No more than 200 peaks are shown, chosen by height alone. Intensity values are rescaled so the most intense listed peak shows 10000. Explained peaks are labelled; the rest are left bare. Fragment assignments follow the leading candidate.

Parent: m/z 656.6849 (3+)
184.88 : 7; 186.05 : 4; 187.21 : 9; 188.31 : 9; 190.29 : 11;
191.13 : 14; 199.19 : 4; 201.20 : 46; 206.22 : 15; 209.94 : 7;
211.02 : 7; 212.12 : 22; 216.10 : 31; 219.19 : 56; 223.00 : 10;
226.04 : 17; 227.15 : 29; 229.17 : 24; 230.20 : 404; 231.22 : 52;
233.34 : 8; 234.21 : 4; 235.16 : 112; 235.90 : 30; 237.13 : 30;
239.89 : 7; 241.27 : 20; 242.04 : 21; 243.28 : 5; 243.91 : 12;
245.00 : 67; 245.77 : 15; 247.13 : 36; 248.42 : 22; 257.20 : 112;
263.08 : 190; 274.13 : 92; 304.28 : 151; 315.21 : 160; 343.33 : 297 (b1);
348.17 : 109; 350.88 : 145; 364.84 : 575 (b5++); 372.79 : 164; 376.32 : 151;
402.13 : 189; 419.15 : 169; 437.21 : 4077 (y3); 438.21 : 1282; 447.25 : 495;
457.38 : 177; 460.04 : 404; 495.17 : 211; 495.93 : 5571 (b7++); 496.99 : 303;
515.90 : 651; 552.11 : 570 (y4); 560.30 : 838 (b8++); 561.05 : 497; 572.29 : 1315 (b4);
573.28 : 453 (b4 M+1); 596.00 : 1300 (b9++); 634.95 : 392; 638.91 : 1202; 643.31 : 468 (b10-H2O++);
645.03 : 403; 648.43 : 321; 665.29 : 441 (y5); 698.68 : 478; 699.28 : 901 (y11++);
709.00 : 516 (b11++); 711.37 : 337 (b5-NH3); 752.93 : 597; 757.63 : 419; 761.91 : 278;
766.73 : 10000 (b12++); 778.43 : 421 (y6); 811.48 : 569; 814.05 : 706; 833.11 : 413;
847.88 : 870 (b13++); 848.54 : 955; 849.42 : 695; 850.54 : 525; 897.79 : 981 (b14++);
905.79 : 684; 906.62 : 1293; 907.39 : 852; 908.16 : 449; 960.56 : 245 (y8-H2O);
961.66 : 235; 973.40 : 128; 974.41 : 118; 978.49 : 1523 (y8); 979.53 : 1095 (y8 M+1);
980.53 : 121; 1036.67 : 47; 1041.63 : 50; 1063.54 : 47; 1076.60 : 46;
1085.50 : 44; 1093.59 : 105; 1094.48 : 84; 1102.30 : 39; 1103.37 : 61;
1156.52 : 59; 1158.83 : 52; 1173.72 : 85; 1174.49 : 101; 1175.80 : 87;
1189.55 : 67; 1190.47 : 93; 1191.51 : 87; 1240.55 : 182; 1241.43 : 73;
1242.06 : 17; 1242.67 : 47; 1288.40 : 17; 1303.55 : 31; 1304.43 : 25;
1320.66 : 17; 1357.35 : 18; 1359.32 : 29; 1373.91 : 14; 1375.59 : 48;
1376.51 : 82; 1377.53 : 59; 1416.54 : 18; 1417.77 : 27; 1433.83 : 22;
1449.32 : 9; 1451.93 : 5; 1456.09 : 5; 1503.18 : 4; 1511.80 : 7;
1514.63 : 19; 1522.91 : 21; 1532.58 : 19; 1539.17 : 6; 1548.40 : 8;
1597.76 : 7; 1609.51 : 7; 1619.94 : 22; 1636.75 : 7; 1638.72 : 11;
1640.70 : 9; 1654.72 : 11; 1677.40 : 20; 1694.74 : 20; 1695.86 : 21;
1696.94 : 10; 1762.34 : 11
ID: (tmt)-IGGDRFDEAIIN(deam)YVR
Chance of being right: 0.99
Molecular formula: C85[13C]4H139N22[15N]O27; Precursor mass error: +0.7 ppm; Matched intensity: 61%; Backbone bonds with an ion: 11 of 14; Source protein: Cell shape-determining protein MreB (mreB, P0A9X4); Location: 189-203; Organism: Escherichia coli; Stretches of unproven order: G2-D4, F6-D7

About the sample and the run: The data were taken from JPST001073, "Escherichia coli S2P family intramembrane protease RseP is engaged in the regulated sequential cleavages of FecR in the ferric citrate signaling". The sample was taken from Escherichia coli. Sample details: strain: K-12 ΔrseA ΔrseP (KK377); material: cells; extract: membrane fraction; medium: L broth with 0.4% glucose, 1 mM IPTG, 1 mM cAMP; time: mid-log phase; method: TMT 6-plex, SPS-MS3, Orbitrap Fusion Lumos, CID ion trap MS2; tmt channels: RseP wild type and RseP(E23Q) mutant, 3 replicates each. Proteolysis was carried out with trypsin. Fragment masses are of low resolution, good to about 0.5 m/z.